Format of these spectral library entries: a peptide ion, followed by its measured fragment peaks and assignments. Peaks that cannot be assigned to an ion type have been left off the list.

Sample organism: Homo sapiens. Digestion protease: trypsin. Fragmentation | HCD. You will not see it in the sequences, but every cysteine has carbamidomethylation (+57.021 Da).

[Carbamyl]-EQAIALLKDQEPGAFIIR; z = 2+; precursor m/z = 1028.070
-----
173.0553:8 <b1>
175.1184:10 <y1>
185.1276:3 <int(AI)>
199.1801:13 <int(LL-CO)>
200.1022:2 <int(QA)>
226.1181:12 <int(PGA)>
227.1754:3 <int(LL)>
244.0923:2 <int(DQ)>
273.1198:2 <a2>
288.2018:2 <y2>
298.2133:3 <int(IAL)>
301.1137:48 <b2>
354.1417:2 <b3-H2O>
355.1266:4 <b3-NH3>
369.2520:2 <int(AIAL)>
372.1506:100 <b3>
468.2104:3 <b4-NH3>
485.2330:39 <b4>
538.2576:2 <b5-H2O>
539.2484:2 <b5-NH3>
548.3476:2 <y4>
556.2735:35 <b5>
637.3553:3 <y11 2+>
669.3470:3 <b6>
773.4661:40 <y7>
902.5098:7 <y8>
1013.5382:8 <y9-NH3>
1025.5558:4 <b9>
1030.5697:26 <y9>
1145.5952:31 <y10>
1273.6882:37 <y11>
1386.7672:23 <y12>
1499.8541:18 <y13>
1570.8915:24 <y14>
1683.9722:3 <y15>
-----
Confidence: 0.99